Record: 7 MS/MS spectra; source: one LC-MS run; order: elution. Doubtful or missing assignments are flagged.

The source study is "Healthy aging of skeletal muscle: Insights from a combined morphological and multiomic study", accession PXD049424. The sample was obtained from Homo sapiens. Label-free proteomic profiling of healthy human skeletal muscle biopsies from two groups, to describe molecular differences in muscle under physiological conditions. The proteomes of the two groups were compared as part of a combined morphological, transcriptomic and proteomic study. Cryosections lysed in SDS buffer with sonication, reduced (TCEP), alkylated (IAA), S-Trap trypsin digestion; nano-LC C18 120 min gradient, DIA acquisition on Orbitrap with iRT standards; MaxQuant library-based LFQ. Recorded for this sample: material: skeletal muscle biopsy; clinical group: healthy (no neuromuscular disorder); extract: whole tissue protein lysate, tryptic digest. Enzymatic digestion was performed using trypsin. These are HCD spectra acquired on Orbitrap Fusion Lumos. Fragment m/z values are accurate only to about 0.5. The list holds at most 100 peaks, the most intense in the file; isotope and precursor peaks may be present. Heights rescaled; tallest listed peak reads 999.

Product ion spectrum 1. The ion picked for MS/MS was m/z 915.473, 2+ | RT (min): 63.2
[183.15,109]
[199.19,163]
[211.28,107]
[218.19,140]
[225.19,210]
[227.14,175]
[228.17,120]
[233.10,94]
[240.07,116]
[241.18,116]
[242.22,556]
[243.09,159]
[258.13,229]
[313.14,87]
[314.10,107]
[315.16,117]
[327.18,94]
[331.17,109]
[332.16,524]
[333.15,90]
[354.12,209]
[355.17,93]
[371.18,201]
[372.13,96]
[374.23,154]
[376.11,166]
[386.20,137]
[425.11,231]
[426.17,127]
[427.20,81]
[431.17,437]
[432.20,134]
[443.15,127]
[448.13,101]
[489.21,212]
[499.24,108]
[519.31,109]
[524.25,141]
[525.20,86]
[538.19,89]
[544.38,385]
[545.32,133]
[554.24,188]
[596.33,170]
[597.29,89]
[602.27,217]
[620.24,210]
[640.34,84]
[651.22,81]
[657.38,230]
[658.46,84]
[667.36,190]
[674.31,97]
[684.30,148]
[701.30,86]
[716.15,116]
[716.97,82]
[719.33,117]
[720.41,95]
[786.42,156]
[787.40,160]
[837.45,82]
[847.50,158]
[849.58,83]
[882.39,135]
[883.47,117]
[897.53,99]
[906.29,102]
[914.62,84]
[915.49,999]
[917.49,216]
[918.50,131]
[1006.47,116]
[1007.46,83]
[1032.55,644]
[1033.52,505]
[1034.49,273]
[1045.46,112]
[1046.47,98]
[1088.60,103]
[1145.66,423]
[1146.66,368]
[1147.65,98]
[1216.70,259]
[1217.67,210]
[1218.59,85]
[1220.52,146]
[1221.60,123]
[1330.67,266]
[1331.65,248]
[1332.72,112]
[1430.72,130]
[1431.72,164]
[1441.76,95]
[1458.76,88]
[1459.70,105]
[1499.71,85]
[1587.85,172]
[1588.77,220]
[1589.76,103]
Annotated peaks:
  218.19 y2+
  332.16 y3+
  431.17 y4+
  544.38 y5+
  657.38 y6+
  786.42 y7+
  917.49 y8+
  1032.55 y9+
  1145.66 y10+
  1216.70 y11+
  1330.67 y12+
  1458.76 y13+
  1587.85 y14+
  242.22 b2+
  371.18 b3+
  499.24 b4+
  684.30 b6+
  314.10 y3-H2O+
  315.16 y3-NH3+
  1441.76 y13-NH3+
  225.19 b2-NH3+
  354.12 b3-NH3+
  596.33 b5-NH3+
  667.36 b6-NH3+
  432.20 y4+ isotope
  545.32 y5+ isotope
  597.29 b5-NH3+ isotope
  658.46 y6+ isotope
  918.50 y8+ isotope
  1033.52 y9+ isotope
  1146.66 y10+ isotope
  1217.67 y11+ isotope
  1331.65 y12+ isotope
Proposed peptide: LQEQNAIDMEIIVNAK via the M+1 peak
Certainty: 70%
Competing matches: LQEQN[+0.9840]AIDMEIIVNAK (confidence 10%); another sequence or form (confidence 20%)
The extra dalton could be deamidation or an isotope peak.
Neutral mass: 1828.931 Da (M+1 peak)

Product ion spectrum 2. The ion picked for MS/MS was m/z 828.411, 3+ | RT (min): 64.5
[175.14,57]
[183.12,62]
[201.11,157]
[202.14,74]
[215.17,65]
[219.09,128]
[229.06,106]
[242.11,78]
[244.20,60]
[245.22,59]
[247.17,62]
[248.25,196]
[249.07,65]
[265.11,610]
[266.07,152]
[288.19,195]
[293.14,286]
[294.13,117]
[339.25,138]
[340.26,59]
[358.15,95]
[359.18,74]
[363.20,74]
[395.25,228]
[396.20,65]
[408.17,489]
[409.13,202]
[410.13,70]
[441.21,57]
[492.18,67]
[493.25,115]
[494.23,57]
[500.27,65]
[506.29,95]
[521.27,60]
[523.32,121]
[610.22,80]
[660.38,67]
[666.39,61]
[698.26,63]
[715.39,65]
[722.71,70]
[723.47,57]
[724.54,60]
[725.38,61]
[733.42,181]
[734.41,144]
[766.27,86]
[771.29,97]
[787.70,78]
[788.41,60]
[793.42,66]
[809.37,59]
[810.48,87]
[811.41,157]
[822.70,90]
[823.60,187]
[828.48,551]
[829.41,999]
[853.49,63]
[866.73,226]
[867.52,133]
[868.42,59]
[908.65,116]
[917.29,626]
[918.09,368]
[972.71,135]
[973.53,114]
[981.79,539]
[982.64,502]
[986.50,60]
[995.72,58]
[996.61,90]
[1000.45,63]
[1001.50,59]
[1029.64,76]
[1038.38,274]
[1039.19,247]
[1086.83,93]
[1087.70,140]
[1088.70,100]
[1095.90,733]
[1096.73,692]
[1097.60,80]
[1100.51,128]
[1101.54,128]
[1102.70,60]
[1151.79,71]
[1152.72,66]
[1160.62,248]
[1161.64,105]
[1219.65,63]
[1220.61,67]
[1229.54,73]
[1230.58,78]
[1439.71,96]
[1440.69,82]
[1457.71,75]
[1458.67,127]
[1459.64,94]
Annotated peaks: nothing assigned
Proposed peptide: not identified
Neutral mass: 2482.211 Da

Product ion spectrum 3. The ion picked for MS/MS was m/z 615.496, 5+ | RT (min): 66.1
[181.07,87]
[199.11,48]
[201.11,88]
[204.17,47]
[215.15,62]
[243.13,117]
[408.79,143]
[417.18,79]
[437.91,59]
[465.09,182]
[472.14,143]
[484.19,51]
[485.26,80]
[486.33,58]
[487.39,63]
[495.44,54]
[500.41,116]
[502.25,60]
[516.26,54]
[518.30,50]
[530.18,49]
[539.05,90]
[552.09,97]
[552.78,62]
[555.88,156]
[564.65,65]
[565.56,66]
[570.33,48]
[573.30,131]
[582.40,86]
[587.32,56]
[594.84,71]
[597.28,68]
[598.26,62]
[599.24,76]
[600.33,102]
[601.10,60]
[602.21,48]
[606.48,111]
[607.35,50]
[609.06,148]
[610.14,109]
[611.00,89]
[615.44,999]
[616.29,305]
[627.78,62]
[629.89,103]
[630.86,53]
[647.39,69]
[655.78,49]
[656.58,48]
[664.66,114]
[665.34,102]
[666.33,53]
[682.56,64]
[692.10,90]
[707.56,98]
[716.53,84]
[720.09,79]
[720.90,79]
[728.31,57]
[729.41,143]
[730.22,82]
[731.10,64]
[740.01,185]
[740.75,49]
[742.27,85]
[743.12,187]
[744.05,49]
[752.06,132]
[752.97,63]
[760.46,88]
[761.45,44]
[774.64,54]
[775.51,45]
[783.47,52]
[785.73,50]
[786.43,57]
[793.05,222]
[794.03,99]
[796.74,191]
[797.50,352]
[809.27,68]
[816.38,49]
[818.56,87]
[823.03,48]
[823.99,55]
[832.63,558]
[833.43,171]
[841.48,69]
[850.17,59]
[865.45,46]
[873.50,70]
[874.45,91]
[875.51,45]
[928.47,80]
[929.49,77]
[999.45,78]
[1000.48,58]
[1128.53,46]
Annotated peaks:
  204.17 y2+
  599.24 y5+
  728.31 y6+
  841.48 y7+
  928.47 y8+
  465.09 y8++
  999.45 y9+
  1128.53 y10+
  729.41 y13++
  570.33 b5+
  609.06 b10++
  873.50 b15++
  1000.48 y9+ isotope
Proposed peptide: KQLEAEKM[+15.9949]ELQ[+0.9840]SALEEAEASLEHEEGK
Certainty: 50%
Competing matches: another sequence or form (confidence 50%)
Neutral mass: 3072.444 Da

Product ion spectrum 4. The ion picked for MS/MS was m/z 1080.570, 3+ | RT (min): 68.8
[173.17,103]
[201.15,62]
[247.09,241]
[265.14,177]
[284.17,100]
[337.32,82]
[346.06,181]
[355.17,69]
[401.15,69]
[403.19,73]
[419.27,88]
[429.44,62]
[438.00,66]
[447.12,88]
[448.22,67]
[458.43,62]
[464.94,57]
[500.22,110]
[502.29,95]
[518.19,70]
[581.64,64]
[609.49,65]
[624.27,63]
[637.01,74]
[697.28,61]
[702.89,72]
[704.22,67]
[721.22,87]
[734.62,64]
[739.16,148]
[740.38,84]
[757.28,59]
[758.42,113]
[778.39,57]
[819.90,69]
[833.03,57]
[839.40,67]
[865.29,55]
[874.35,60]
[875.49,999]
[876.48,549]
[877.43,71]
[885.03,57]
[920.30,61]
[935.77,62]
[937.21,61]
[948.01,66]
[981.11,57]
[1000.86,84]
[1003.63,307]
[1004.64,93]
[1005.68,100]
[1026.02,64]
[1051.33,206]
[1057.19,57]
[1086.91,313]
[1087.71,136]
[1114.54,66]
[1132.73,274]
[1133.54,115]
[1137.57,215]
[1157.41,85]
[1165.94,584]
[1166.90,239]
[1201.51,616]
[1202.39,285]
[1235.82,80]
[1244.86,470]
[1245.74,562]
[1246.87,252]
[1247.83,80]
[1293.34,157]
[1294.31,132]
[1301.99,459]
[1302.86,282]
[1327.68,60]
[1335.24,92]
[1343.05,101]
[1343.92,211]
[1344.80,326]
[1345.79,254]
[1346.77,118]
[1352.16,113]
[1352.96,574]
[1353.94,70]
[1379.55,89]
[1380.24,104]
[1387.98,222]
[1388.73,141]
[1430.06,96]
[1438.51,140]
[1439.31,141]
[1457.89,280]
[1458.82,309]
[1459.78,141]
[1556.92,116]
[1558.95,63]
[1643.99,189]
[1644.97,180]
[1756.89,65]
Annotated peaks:
  778.39 y8+
  875.49 y9+
  1003.63 y10+
  502.29 y10++
  1132.73 y11+
  1245.74 y12+
  1344.80 y13+
  1457.89 y14+
  1556.92 y15+
  1643.99 y16+
  1000.86 y19++
  1051.33 y20++
  1086.91 y21++
  1137.57 y22++
  758.42 y22+++
  1165.94 y23++
  1201.51 y24++
  1244.86 y25++
  1301.99 y26++
  1352.96 y27++
  265.14 b2+
  839.40 b8+
  1327.68 y13-NH3+
  1235.82 y25-H2O++
  1293.34 y26-H2O++
  1343.92 y27-H2O++
  247.09 b2-H2O+
  518.19 b5-H2O+
  876.48 y9+ isotope
  1004.64 y10+ isotope
  1133.54 y11+ isotope
  1246.87 y12+ isotope
  1345.79 y13+ isotope
  1458.82 y14+ isotope
  1644.97 y16+ isotope
Proposed peptide: YTVTATN[+0.9840]SAGTATENLSVIVLEKPGPPVGPVR
Certainty: 45%
Competing matches: YTVTATNSAGTATEN[+0.9840]LSVIVLEKPGPPVGPVR (confidence 30%); YTVTATNSAGTATENLSVIVLEKPGPPVGPVR via the M+1 peak (confidence 10%); another sequence or form (confidence 15%)
Neutral mass: 3238.688 Da

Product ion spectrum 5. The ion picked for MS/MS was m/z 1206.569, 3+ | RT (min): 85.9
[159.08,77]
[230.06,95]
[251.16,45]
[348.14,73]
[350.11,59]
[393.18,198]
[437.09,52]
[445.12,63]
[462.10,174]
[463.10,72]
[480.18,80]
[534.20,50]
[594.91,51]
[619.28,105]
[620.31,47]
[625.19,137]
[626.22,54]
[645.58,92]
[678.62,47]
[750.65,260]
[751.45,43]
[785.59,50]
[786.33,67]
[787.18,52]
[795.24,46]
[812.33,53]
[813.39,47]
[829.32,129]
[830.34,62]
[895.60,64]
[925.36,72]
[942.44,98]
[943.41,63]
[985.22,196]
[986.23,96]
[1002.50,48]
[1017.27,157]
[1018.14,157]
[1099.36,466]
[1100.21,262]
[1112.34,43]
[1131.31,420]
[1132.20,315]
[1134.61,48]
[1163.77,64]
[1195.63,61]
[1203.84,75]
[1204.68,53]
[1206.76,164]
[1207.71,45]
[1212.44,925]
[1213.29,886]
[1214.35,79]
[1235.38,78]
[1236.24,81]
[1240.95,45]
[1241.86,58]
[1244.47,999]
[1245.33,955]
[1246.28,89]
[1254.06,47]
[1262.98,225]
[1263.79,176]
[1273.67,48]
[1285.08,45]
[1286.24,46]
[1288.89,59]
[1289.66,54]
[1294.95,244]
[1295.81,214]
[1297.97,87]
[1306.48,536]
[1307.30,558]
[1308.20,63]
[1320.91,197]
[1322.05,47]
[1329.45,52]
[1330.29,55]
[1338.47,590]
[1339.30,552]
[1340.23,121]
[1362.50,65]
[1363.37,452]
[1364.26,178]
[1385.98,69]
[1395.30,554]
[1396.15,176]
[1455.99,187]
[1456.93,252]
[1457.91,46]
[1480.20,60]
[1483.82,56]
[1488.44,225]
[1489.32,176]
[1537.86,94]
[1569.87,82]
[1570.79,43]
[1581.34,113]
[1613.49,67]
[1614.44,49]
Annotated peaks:
  619.28 y5+
  895.60 y16++
  1017.27 y18++
  1131.31 y20++
  1244.47 y22++
  1294.95 y23++
  1395.30 y25++
  1488.44 y26++
  1569.87 y27++
  230.06 b2+
  393.18 b3+
  480.18 b4+
  829.32 b6+
  942.44 b7+
  1273.67 y11-NH3+
  1483.82 y13-NH3+
  462.10 b4-H2O+
  625.19 b5-H2O+
  812.33 b6-NH3+
  925.36 b7-NH3+
  1099.36 b19-H2O++
  1338.47 y24++ or b11-H2O+
  159.08 immonium W
  620.31 y5+ isotope
  830.34 b6+ isotope
  943.41 b7+ isotope
Proposed peptide: NDYSYWLSTPEPMPM[+15.9949]SMAPITGEN[+0.9840]IRPFISR
Certainty: 45%
Competing matches: NDYSYWLSTPEPMP[+15.9949]MSMAPITGEN[+0.9840]IRPFISR (confidence 20%); NDYSYWLSTPEPMPMSM[+15.9949]APITGEN[+0.9840]IRPFISR (confidence 10%); NDYSYWLSTPEPM[+15.9949]PMSMAPITGEN[+0.9840]IRPFISR (confidence 5%); another sequence or form (confidence 20%)
The peaks do not settle the modification site.
Neutral mass: 3616.685 Da

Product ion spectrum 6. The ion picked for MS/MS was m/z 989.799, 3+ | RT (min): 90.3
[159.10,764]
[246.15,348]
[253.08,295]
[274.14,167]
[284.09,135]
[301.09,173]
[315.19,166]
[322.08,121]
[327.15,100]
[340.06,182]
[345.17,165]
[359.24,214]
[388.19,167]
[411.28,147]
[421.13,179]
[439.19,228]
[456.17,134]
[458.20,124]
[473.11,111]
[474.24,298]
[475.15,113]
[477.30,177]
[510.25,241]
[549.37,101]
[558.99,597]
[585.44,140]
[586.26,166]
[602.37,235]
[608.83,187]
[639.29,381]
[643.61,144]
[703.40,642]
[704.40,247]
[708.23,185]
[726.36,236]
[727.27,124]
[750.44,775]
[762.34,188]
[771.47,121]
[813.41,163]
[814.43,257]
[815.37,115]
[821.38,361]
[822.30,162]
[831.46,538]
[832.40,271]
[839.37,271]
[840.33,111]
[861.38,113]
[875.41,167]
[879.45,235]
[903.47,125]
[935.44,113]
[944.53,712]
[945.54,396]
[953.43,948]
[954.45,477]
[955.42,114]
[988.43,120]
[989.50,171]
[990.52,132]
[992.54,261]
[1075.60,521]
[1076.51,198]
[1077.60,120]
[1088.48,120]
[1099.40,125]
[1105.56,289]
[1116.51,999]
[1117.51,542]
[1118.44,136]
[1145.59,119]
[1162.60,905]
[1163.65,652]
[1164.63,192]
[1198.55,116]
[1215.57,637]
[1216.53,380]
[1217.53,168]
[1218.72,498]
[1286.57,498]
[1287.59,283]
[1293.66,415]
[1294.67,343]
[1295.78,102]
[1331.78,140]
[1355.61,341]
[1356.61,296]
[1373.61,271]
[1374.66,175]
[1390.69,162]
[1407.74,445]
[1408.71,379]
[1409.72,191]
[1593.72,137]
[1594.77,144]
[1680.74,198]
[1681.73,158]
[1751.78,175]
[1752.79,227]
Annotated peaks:
  246.15 y2+
  359.24 y3+
  474.24 y4+
  602.37 y5+
  703.40 y6+
  831.46 y7+
  944.53 y8+
  1075.60 y9+
  1162.60 y10+
  1293.66 y11+
  1408.71 y12+
  1752.79 y15+
  253.08 b2+
  340.06 b3+
  439.19 b4+
  510.25 b5+
  639.29 b6+
  726.36 b7+
  839.37 b8+
  953.43 b9+
  477.30 b9++
  1116.51 b10+
  558.99 b10++
  1215.57 b11+
  1286.57 b12+
  1373.61 b13+
  903.47 b16++
  813.41 y7-H2O+
  814.43 y7-NH3+
  1145.59 y10-NH3+
  1390.69 y12-H2O+
  322.08 b3-H2O+
  421.13 b4-H2O+
  708.23 b7-H2O+
  821.38 b8-H2O+
  935.44 b9-H2O+
  1198.55 b11-NH3+
  1355.61 b13-H2O+
  771.47 b14-H2O++
  1088.48 a10+
  159.10 immonium W
  475.15 y4+ isotope
  704.40 y6+ isotope
  727.27 b7+ isotope
  815.37 y7-NH3+ isotope
  822.30 b8-H2O+ isotope
  832.40 y7+ isotope
  840.33 b8+ isotope
  945.54 y8+ isotope
  954.45 b9+ isotope
  1076.51 y9+ isotope
  1117.51 b10+ isotope
  1163.65 y10+ isotope
  1216.53 b11+ isotope
  1287.59 b12+ isotope
  1294.67 y11+ isotope
  1356.61 b13-H2O+ isotope
  1374.66 b13+ isotope
  1409.72 y12+ isotope
Proposed peptide: DHSVAESLNYVASWN[+0.9840]MSMLQTQDLVK
Certainty: 65%
Competing matches: DHSVAESLN[+0.9840]YVASWNMSMLQTQDLVK (confidence 10%); DHSVAESLNYVASWNMSMLQTQDLVK via the M+1 peak (confidence 10%); another sequence or form (confidence 15%)
Neutral mass: 2966.375 Da

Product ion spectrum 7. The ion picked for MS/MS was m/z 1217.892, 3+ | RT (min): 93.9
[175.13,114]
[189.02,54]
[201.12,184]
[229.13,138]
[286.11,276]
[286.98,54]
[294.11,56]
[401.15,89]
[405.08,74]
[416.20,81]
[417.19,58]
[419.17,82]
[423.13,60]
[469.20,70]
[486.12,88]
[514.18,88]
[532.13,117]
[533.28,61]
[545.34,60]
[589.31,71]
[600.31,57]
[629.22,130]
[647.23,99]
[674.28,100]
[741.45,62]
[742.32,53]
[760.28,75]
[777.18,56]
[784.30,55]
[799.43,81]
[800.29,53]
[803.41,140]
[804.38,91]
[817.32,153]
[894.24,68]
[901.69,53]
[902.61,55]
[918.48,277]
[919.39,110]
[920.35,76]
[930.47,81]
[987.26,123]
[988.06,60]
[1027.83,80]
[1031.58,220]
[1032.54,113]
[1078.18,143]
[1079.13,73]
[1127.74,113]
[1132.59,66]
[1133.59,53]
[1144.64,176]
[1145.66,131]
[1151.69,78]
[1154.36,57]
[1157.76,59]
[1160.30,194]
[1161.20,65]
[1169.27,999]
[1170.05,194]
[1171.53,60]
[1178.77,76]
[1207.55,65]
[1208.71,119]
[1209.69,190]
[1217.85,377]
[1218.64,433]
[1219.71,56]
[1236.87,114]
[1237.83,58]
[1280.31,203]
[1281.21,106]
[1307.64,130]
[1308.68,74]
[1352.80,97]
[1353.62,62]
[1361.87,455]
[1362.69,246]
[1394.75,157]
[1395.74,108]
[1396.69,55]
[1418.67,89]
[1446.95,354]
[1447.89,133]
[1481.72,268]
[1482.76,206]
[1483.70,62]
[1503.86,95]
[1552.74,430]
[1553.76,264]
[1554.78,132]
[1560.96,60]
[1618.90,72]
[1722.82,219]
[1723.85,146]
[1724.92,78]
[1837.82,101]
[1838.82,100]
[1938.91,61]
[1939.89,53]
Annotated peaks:
  175.13 y1+
  416.20 y3+
  545.34 y4+
  674.28 y5+
  803.41 y6+
  918.48 y7+
  1031.58 y8+
  1144.64 y9+
  1307.64 y10+
  1394.75 y11+
  1481.72 y12+
  741.45 y12++
  1552.74 y13+
  1722.82 y15+
  1837.82 y16+
  1938.91 y17+
  1027.83 y18++
  1078.18 y19++
  1127.74 y20++
  1236.87 y22++
  1280.31 y23++
  1361.87 y24++
  1446.95 y26++
  1560.96 y28++
  229.13 b2+
  286.11 b3+
  417.19 b4+
  532.13 b5+
  647.23 b6+
  760.28 b7+
  817.32 b8+
  930.47 b9+
  1352.80 y24-H2O++
  514.18 b5-H2O+
  629.22 b6-H2O+
  201.12 a2+
  804.38 y6+ isotope
  1032.54 y8+ isotope
  1145.66 y9+ isotope
  1308.68 y10+ isotope
  1395.74 y11+ isotope
  1482.76 y12+ isotope
  1553.76 y13+ isotope
  1723.85 y15+ isotope
  1838.82 y16+ isotope
  1939.89 y17+ isotope
Proposed peptide: DLGMDDLGIYSCDVTDTDGIASSYLIDEEELKR
Certainty: 99%
Competing matches: none
Intensity explained: 53%; Neutral mass: 3650.654 Da